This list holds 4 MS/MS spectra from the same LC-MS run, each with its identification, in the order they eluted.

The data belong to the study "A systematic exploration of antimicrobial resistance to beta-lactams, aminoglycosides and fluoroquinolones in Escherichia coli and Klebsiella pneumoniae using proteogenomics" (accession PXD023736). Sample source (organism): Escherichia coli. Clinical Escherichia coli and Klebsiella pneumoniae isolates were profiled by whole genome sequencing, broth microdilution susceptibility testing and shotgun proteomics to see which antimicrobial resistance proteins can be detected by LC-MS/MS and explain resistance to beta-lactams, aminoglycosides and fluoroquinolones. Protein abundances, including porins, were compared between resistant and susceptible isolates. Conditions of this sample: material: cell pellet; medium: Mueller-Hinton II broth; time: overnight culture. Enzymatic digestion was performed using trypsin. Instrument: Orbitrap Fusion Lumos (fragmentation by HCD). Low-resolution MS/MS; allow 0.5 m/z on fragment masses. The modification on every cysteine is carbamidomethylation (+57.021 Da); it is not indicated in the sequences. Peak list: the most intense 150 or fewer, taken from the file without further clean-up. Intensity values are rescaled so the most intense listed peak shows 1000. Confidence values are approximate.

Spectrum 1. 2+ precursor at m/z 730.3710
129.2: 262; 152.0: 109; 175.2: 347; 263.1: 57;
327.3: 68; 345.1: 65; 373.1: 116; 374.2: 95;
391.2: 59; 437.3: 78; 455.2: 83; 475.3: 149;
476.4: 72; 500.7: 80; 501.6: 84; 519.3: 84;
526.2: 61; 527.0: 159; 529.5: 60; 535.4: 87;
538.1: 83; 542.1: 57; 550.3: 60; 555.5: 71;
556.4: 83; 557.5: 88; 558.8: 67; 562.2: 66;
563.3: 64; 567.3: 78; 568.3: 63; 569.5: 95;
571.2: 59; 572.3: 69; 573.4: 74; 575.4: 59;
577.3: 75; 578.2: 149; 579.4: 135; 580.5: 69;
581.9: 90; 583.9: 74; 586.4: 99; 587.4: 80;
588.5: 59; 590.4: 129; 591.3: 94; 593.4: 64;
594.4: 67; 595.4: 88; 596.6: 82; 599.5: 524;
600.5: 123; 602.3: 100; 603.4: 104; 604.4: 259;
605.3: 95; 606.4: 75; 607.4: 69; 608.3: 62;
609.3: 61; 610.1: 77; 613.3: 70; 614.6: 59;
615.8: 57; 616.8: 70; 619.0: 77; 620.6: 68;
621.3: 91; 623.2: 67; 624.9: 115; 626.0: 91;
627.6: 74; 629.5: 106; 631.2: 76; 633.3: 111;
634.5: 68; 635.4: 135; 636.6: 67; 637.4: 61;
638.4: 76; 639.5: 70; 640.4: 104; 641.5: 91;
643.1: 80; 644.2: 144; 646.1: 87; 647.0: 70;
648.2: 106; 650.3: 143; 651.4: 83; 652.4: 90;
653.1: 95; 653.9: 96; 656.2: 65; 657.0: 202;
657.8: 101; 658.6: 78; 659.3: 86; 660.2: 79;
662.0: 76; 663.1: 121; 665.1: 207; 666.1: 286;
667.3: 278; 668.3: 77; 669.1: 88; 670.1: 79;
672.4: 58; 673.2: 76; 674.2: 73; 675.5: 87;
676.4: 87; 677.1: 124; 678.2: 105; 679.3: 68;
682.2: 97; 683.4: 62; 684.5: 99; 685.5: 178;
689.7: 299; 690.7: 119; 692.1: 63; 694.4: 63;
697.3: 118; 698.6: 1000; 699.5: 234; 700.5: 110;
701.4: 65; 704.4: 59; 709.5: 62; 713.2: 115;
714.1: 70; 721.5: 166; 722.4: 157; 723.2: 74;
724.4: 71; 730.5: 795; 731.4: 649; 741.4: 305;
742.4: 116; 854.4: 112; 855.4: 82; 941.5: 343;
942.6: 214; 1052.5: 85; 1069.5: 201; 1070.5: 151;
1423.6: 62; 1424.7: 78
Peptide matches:
* M(+15.99)DKQSLHETAKR - very high, 99%
PTMs: oxidation on M1
Stretches of unproven order: T9-K11
Assigned peaks:
ion	m/z
y1	175.2
y4	475.3
y5	604.4
y6	741.4
y7	854.4
y8	941.5
y9	1069.5
y10++	599.5
y11++	657.0
b2	263.1
b3	391.2
b4	519.3
y9-NH3	1052.5
b3-H2O	373.1
a5	578.2
precursor-H2O++	721.5
y5 13C	605.3
y6 13C	742.4
y8 13C	942.6
y9 13C	1070.5

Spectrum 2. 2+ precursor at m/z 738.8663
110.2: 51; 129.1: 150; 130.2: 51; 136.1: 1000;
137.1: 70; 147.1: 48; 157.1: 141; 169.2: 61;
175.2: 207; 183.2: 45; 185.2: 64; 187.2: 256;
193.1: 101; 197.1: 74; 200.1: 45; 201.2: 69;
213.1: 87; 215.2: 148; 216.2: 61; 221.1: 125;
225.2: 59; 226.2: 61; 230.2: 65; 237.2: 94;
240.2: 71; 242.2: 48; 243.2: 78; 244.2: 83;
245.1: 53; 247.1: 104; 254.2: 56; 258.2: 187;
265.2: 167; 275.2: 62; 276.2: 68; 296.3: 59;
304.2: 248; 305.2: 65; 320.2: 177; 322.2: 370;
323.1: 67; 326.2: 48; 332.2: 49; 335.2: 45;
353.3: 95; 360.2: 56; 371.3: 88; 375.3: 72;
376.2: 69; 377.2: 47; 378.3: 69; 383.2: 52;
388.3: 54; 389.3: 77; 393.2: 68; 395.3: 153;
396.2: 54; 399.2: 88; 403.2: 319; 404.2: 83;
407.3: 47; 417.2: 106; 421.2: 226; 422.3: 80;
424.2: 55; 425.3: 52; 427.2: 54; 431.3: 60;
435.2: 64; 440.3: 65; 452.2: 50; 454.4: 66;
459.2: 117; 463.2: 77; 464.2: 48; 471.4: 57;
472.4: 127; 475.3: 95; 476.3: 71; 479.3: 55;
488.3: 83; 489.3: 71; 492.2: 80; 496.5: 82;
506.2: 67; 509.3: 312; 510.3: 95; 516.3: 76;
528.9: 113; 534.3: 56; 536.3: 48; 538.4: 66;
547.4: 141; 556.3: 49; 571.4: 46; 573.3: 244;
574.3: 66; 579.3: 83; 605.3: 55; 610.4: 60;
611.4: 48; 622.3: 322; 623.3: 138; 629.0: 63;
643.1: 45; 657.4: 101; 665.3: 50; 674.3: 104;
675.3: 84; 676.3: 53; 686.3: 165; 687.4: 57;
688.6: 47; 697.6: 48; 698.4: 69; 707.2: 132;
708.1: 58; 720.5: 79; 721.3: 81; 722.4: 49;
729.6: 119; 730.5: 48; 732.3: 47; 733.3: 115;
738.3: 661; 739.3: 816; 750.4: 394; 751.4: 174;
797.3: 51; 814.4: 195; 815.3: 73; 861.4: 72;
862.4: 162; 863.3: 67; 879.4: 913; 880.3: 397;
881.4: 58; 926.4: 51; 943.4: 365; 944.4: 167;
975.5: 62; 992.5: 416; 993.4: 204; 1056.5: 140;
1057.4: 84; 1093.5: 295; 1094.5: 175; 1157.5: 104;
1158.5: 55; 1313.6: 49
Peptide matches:
* VGYTIEQINHM(+15.99)R - very high, 99%
PTMs: oxidation on M11
Stretches of unproven order: V1-G2
Assigned peaks:
ion	m/z
y1	175.2
y2	322.2
y3	459.2
y4	573.3
y5	686.3
y6	814.4
y7	943.4
y7++	472.4
y8	1056.5
y8++	528.9
y9	1157.5
y9++	579.3
b2	157.1
b3	320.2
b4	421.2
b5	534.3
y2-H2O	304.2
y7-NH3	926.4
b4-H2O	403.2
b5-H2O	516.3
a2	129.1
a4	393.2
a5	506.2
imm Y	136.1
b4-H2O 13C	404.2
b4 13C	422.3
y4 13C	574.3
y5 13C	687.4
y6 13C	815.3
y7 13C	944.4
y8 13C	1057.4
y9 13C	1158.5

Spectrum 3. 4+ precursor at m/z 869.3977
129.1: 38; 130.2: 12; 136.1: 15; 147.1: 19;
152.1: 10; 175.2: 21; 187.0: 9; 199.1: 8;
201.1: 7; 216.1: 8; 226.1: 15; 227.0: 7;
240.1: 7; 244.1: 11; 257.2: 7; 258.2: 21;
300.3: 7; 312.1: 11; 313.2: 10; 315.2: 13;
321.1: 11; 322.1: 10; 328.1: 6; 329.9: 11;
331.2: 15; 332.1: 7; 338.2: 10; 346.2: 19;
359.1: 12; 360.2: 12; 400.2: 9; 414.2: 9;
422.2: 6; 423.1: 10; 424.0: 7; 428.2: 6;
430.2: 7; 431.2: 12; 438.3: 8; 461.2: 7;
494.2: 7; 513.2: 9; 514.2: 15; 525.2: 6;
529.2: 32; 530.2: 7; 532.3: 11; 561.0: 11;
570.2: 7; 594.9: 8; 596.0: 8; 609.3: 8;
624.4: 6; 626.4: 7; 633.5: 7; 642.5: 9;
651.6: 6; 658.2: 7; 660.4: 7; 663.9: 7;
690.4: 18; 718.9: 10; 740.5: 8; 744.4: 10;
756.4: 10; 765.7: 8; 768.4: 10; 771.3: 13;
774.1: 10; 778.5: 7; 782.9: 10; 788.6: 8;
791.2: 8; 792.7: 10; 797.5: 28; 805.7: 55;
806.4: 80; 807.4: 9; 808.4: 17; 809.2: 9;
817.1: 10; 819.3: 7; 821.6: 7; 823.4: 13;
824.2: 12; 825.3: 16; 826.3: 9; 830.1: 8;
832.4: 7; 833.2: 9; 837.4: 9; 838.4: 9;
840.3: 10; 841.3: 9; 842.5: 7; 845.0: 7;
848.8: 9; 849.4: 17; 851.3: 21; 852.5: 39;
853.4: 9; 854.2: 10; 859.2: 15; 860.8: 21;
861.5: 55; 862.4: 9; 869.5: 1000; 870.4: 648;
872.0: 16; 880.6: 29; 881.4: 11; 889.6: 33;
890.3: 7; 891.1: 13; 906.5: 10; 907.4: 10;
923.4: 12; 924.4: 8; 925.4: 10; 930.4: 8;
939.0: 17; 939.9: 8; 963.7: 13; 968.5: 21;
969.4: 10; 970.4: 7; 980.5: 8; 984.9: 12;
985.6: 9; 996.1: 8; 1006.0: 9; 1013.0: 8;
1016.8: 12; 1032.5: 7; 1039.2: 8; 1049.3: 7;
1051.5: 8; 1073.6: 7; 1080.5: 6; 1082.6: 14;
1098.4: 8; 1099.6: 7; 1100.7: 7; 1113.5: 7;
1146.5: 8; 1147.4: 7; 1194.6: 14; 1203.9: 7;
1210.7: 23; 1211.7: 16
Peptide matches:
* ENSQEAHEAIRPSDVNVM(+15.99)AESLKDM(+15.99)EADAQK - very high, 99%
PTMs: oxidation on M18 and oxidation on M25
Stretches of unproven order: E1-N2, S3-E8, A9-V15, V17-L22, M25-E26, A29-Q30
Assigned peaks:
ion	m/z
y1	147.1
y3	346.2
y4	461.2
y5	532.3
y7	808.4
y8	923.4
y9	1051.5
y15++	849.4
b2	244.1
b8	925.4
b15++	832.4
b16++	889.6
y1-H2O	129.1
b16-H2O++	880.6
a2	216.1
y7 13C	809.2
y8 13C	924.4

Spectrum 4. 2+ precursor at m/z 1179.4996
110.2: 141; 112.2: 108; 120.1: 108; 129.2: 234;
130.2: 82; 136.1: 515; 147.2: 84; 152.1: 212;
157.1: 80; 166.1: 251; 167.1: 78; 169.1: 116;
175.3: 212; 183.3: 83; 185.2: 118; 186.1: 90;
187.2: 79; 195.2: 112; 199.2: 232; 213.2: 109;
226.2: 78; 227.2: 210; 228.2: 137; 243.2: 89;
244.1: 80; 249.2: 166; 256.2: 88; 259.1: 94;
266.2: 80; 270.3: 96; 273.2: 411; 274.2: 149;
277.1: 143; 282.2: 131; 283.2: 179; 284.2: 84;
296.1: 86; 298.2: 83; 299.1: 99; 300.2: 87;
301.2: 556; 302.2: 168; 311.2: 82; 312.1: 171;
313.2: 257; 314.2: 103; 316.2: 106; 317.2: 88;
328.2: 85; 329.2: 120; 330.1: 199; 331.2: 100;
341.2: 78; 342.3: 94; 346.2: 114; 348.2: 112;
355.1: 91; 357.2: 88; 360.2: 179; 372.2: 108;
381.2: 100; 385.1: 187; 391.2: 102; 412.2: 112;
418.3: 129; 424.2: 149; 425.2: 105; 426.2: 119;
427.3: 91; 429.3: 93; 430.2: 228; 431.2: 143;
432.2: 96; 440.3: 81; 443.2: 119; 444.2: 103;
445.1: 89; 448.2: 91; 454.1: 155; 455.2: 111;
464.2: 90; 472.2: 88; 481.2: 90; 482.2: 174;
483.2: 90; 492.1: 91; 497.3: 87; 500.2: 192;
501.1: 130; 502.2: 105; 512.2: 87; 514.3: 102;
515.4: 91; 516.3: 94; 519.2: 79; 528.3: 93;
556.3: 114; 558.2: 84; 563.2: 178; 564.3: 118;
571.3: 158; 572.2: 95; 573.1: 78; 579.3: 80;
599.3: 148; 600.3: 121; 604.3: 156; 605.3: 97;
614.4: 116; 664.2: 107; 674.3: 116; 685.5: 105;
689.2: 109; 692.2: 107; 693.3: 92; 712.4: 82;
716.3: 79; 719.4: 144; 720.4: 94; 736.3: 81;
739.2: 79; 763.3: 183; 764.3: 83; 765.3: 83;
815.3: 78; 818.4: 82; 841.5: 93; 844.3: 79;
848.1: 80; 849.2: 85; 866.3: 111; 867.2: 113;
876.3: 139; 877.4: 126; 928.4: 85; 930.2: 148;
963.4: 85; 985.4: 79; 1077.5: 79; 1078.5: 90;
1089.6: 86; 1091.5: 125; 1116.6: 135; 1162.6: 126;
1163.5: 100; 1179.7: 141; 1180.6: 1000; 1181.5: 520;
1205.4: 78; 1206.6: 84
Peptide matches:
* HYFDEALSGGKPGDDDVIEM(+15.99)M(+15.99) - high, 90%
PTMs: oxidation on M20 and oxidation on M21
Stretches of unproven order: H1-Y2, L7-S8, K11-E19
Assigned peaks:
ion	m/z
y1	166.1
y2	313.2
b2	301.2
b3	448.2
b4	563.2
b5	692.2
b6	763.3
b8	963.4
b10	1077.5
y3-H2O	424.2
y7-H2O	866.3
b2-H2O	283.2
b3-H2O	430.2
b5-H2O	674.3
a2	273.2
imm F	120.1
imm Y	136.1
b6 13C	764.3